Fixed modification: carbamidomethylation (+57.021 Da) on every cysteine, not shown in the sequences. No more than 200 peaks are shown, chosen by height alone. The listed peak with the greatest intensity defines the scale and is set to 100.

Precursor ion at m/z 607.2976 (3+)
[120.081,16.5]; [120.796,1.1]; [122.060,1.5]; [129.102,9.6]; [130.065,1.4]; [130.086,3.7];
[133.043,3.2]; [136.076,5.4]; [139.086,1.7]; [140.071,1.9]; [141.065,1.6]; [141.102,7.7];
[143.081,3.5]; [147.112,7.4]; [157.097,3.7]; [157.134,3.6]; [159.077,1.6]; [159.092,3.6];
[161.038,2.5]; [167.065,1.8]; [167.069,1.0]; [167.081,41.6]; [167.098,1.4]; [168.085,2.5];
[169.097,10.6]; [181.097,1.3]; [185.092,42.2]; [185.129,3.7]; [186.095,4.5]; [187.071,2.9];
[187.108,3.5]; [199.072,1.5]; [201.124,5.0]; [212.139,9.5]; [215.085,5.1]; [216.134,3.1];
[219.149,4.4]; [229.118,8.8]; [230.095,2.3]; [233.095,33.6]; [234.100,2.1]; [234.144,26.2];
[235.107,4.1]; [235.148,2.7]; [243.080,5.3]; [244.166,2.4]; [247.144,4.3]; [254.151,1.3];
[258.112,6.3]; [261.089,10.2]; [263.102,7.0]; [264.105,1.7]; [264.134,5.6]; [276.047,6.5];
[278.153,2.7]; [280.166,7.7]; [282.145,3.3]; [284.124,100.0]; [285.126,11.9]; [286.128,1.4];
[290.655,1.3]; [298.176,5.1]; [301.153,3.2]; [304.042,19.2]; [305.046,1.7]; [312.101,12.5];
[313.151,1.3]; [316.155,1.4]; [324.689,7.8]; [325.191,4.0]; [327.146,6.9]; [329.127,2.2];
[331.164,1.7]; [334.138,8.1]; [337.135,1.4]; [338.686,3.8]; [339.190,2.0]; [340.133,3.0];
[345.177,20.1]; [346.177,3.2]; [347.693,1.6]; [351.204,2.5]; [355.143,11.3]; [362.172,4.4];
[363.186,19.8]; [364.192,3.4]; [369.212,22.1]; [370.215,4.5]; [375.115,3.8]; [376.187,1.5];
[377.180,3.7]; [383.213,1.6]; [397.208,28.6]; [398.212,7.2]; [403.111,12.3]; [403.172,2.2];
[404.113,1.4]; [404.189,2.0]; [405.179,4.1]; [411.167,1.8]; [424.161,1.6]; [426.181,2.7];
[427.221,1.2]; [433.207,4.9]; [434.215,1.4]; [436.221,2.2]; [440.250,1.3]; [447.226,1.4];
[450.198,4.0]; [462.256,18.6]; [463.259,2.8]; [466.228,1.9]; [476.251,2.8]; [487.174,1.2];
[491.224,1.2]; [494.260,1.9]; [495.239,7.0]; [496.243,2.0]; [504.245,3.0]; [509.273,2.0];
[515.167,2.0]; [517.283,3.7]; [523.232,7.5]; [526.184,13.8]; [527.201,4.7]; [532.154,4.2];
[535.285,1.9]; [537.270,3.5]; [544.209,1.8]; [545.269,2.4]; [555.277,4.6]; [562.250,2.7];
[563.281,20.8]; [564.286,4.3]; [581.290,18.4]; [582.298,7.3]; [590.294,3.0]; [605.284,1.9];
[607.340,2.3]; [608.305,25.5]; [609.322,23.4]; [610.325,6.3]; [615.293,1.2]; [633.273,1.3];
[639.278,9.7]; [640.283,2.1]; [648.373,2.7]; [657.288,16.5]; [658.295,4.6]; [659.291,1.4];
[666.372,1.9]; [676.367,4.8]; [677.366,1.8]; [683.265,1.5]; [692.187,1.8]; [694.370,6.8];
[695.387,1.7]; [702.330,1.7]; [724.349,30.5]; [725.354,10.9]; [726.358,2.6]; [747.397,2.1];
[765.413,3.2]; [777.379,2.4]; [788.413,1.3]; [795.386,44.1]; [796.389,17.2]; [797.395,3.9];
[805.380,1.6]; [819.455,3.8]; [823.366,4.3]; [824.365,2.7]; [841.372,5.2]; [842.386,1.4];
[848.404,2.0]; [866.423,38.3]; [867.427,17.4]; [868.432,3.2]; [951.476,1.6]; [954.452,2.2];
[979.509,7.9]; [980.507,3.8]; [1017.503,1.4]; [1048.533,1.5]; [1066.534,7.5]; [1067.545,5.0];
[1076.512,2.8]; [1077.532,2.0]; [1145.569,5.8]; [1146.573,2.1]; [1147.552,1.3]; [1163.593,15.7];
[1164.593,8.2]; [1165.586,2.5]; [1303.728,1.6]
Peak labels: 120.081 -> F immonium, 129.102 -> y1-18, 130.086 -> y1-17, 147.112 -> y1, 216.134 -> y2-18, 233.095 -> a2, 234.100 -> a2 iso1, 234.144 -> y2, 235.148 -> y2 iso1, 243.080 -> b2-18, 261.089 -> b2, 280.166 -> internal LPS-18, 284.124 -> internal PAD, 285.126 -> internal PAD iso1, 286.128 -> internal PAD iso2, 298.176 -> internal LPS, 334.138 -> internal ADF, 340.133 -> b3-18, 345.177 -> y3-18, 346.177 -> y3-18 iso1, 362.172 -> internal DFV, 363.186 -> y3, 364.192 -> y3 iso1, 369.212 -> internal PSLA, 370.215 -> internal PSLA iso1, 376.187 -> internal FVE, 397.208 -> internal PADL, 398.212 -> internal PADL iso1, 405.179 -> internal AADF, 411.167 -> b4-18, 433.207 -> internal ADFV, 434.215 -> internal ADFV iso1, 440.250 -> internal PSLAA, 462.256 -> y4, 463.259 -> y4 iso1, 494.260 -> internal PADLP, 544.209 -> b5, 555.277 -> internal PSLAAD, 564.286 -> y16^3, 581.290 -> internal PADLPS, 582.298 -> internal PADLPS iso1, 609.322 -> y5, 610.325 -> y5 iso1, 639.278 -> b6-18, 640.283 -> b6-18 iso1, 657.288 -> b6, 658.295 -> b6 iso1, 724.349 -> y6, 725.354 -> y6 iso1, 726.358 -> y6 iso2, 777.379 -> y7-18, 795.386 -> y7, 796.389 -> y7 iso1, 797.395 -> y7 iso2, 823.366 -> b8-18, 824.365 -> b8-18 iso1, 841.372 -> b8, 866.423 -> y8, 867.427 -> y8 iso1, 868.432 -> y8 iso2, 954.452 -> b9, 979.509 -> y9, 980.507 -> y9 iso1, 1048.533 -> y10-18, 1066.534 -> y10, 1067.545 -> y10 iso1, 1145.569 -> y11-18, 1146.573 -> y11-18 iso1, 1163.593 -> y11, 1164.593 -> y11 iso1
First choice: EMPADLPSLAADFVESK, probability 99%
Modified residues: none; Chemical formula: C80H126N18O28S; Calculated monoisotopic mass: 1818.8710 Da; Explained intensity: 58%; Bond coverage: 14 of 16; From protein: Albumin (ALB, P02768); Location: 321-337; Species: Homo sapiens; Peptide ends: one end was not made by the enzyme

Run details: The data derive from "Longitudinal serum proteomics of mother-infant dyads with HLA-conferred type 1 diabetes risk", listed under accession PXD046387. The sample originates from Homo sapiens. Serum proteomes were profiled longitudinally in mother-infant dyads with HLA-conferred type 1 diabetes susceptibility, where infants were weaned to extensively hydrolyzed or regular infant formula. Maternal samples were taken in pregnancy, at delivery and postpartum, and infant samples from cord blood onward, to study feeding effects, dyad correlations and perinatal and age-related changes. Conditions of this sample: material: cord blood serum; clinical group: HLA-conferred type 1 diabetes risk; time: birth. Peptides were generated by digestion with trypsin. Spectra were recorded on Q Exactive HF using HCD fragmentation.